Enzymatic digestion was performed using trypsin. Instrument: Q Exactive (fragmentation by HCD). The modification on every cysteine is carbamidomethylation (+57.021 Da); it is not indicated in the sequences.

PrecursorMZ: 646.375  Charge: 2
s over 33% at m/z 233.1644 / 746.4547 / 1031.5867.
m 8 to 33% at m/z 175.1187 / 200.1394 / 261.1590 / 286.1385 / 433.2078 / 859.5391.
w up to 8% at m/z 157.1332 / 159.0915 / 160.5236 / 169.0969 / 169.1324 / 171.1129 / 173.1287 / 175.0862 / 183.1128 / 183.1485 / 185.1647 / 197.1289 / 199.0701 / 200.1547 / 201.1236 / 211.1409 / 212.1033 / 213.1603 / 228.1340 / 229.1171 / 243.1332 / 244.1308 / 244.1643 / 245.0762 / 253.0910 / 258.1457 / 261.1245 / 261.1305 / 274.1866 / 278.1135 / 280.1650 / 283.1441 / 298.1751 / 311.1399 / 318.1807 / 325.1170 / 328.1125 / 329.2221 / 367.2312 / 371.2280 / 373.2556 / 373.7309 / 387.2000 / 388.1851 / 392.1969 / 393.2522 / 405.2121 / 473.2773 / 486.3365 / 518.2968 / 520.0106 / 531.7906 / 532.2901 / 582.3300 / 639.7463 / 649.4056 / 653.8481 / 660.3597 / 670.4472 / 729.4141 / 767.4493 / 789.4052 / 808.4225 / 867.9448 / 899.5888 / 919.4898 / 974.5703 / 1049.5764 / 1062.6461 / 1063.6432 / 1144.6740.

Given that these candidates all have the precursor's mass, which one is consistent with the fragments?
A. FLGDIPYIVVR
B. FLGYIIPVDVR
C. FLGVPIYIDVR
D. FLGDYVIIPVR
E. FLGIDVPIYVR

Option A: FLGDIPYIVVR. b and y ions matched in the spectrum: 15 for A, 7 for B, 7 for C, 10 for D and 9 for E.

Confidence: confident
Interpreted peaks: y1 175.1187, y2 274.1866, y3 373.2556, y4 486.3365, y5 649.4056, y6 746.4547, y6^2 373.7309, y7 859.5391, y8 974.5703, y9 1031.5867, y10 1144.6740, b2 261.1590, b3 318.1807, b4 433.2078, b8 919.4898, a2 233.1644, a4 405.2121, LG internal 171.1129, IV-CO internal 185.1647, DI-CO internal 201.1236, IV internal 213.1603, DI internal 229.1171, PY internal 261.1245, LGD internal 286.1385, PYIV internal 473.2773